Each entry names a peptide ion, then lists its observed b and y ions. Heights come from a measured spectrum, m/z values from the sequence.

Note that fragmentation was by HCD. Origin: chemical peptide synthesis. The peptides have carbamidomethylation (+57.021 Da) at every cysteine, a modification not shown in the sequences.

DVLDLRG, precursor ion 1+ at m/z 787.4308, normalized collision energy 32
-----
215.103(6) = b2+
232.140(4) = y2+
328.187(8) = b3+
345.224(100) = y3+
443.214(15) = b4+
460.251(3) = y4+
556.298(4) = b5+
573.336(2) = y5+
672.404(24) = y6+
712.399(6) = b6+
-----

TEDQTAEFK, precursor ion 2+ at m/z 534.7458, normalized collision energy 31
-----
147.113(8) = y1+
231.098(54) = b2+
294.181(25) = y2+
346.124(10) = b3+
423.224(10) = y3+
474.183(3) = b4+
494.261(15) = y4+
575.231(1) = b5+
595.309(24) = y5+
723.367(16) = y6+
838.394(100) = y7+
967.437(11) = y8+
-----

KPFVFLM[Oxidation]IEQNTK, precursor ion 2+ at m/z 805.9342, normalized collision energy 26
-----
147.113(26) = y1+
226.155(62) = b2+
248.160(29) = y2+
362.203(29) = y3+
373.223(29) = b3+
472.292(62) = b4+
490.262(38) = y4+
570.292(2) = y9++
619.305(17) = y5+
619.360(19) = b5+
625.336(2) = b10++
682.358(7) = b11++
732.881(26) = b12++
741.887(100) = y12++
879.424(36) = y7+
992.508(43) = y8+
1121.606(26) = b9+
1139.577(67) = y9+
1238.645(31) = y10+
1249.665(12) = b10+
1363.708(10) = b11+
1385.713(33) = y11+
1464.755(10) = b12+
1482.766(26) = y12+
-----

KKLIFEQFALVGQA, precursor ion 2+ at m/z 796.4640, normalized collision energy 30
-----
218.114(64) = y2+
257.197(2) = b2+
275.135(100) = y3+
370.281(2) = b3+
374.203(49) = y4+
483.365(6) = b4+
487.287(18) = y5+
517.805(2) = b8++
553.324(42) = b9++
558.325(2) = y6+
609.866(64) = b10++
630.434(2) = b5+
659.400(56) = b11++
687.911(19) = b12++
751.940(28) = b13++
887.535(3) = b7+
1105.641(45) = b9+
1218.724(78) = b10+
1317.793(80) = b11+
1374.814(29) = b12+
-----

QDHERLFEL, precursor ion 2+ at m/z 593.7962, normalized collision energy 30
-----
132.102(22) = y1+
244.093(7) = b2+
261.145(10) = y2+
333.651(3) = b5++
390.193(16) = b6++
408.213(9) = y3+
463.728(14) = b7++
472.253(100) = y7++
528.249(71) = b8++
529.767(17) = y8++
666.295(7) = b5+
677.398(28) = y5+
779.379(12) = b6+
806.441(49) = y6+
926.448(17) = b7+
943.500(61) = y7+
1055.490(10) = b8+
1058.526(13) = y8+
-----

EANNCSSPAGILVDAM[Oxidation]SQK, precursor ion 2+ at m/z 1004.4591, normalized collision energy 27
-----
315.130(2) = b3+
362.203(8) = y3+
429.173(8) = b4+
509.239(8) = y4+
580.276(16) = y5+
589.203(12) = b5+
623.329(5) = y12++
695.303(41) = y6+
763.268(8) = b7+
794.371(22) = y7+
847.398(3) = y16++
904.419(5) = y17++
907.455(50) = y8+
931.357(2) = b9+
1020.539(9) = y9+
1077.561(31) = y10+
1101.463(6) = b11+
1148.598(5) = y11+
1214.547(3) = b12+
1245.651(100) = y12+
1313.615(2) = b13+
1332.683(30) = y13+
1419.715(28) = y14+
1579.745(9) = y15+
-----

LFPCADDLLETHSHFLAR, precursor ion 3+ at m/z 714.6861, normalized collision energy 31
-----
175.119(17) = y1+
246.156(10) = y2+
261.160(21) = b2+
322.187(3) = y5++
359.240(8) = y3+
365.703(3) = y6++
434.233(10) = y7++
484.757(17) = y8++
506.309(17) = y4+
549.278(8) = y9++
605.820(16) = y10++
643.367(22) = y5+
662.362(16) = y11++
719.875(19) = y12++
730.399(41) = y6+
777.389(29) = y13++
812.908(59) = y14++
818.875(3) = b14++
867.458(24) = y7+
892.923(62) = y15++
941.449(100) = y16++
968.506(32) = y8+
1097.549(30) = y9+
1210.633(21) = y10+
1323.717(10) = y11+
1438.744(6) = y12+
1553.771(3) = y13+
1624.808(3) = y14+
-----

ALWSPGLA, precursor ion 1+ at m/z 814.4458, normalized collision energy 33
-----
185.128(7) = b2+
203.139(10) = y2+
260.160(6) = y3+
357.213(100) = y4+
371.208(11) = b3+
444.245(20) = y5+
458.240(15) = b4+
555.293(2) = b5+
612.314(5) = b6+
630.325(1) = y6+
725.398(6) = b7+
-----

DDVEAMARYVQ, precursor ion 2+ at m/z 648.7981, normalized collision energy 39
-----
147.076(82) = y1+
231.061(79) = b2+
246.145(14) = y2+
330.130(30) = b3+
459.172(15) = b4+
530.209(9) = b5+
565.309(21) = y4+
636.346(49) = y5+
732.287(2) = b7+
767.387(63) = y6+
838.424(100) = y7+
888.388(27) = b8+
967.467(78) = y8+
1051.451(8) = b9+
1066.535(5) = y9+
1150.520(2) = b10+
-----

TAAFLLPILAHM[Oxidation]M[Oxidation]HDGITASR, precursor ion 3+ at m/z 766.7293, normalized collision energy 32
-----
173.092(57) = b2+
175.119(10) = y1+
244.129(65) = b3+
262.151(4) = y2+
391.198(23) = b4+
434.236(7) = y4+
504.282(21) = b5+
575.753(2) = y10++
604.341(30) = y6+
617.366(7) = b6+
644.282(12) = y11++
679.801(7) = y12++
719.368(9) = y7+
736.343(16) = y13++
792.885(9) = y14++
841.411(100) = y15++
856.427(7) = y8+
897.953(24) = y16++
954.495(17) = y17++
1003.463(6) = y9+
1028.029(9) = y18++
1063.548(5) = y19++
1150.498(7) = y10+
1287.557(7) = y11+
1358.594(4) = y12+
1471.678(1) = y13+
-----

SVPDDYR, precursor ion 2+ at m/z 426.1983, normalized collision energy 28
-----
175.119(2) = y1+
187.108(12) = b2+
333.148(100) = y5++
338.182(23) = y2+
453.209(8) = y3+
568.236(15) = y4+
665.289(58) = y5+
-----

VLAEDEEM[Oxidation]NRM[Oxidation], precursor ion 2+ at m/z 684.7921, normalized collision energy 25
-----
166.053(16) = y1+
213.160(100) = b2+
284.197(32) = b3+
322.154(7) = y2+
413.239(12) = b4+
436.197(9) = y3+
528.266(8) = b5+
578.716(3) = y9++
583.233(7) = y4+
602.269(1) = b10++
657.309(3) = b6+
712.275(7) = y5+
786.352(2) = b7+
841.318(5) = y6+
956.345(7) = y7+
1085.387(3) = y8+
1156.425(4) = y9+
-----

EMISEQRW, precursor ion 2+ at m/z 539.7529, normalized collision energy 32
-----
205.097(3) = y1+
261.090(18) = b2+
361.198(5) = y2+
409.711(1) = y6++
489.257(26) = y3+
618.299(19) = y4+
705.331(100) = y5+
818.416(44) = y6+
949.456(3) = y7+
-----

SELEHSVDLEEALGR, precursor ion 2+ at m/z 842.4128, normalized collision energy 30
-----
175.119(13) = y1+
217.082(39) = b2+
232.140(9) = y2+
330.166(13) = b3+
416.262(17) = y4+
459.209(4) = b4+
545.304(9) = y5+
596.267(22) = b5+
613.312(65) = y11++
674.347(13) = y6+
677.833(9) = y12++
683.299(17) = b6+
734.376(13) = y13++
787.431(35) = y7+
897.395(13) = b8+
902.458(35) = y8+
1001.526(43) = y9+
1088.558(100) = y10+
1225.617(35) = y11+
1354.660(9) = y12+
-----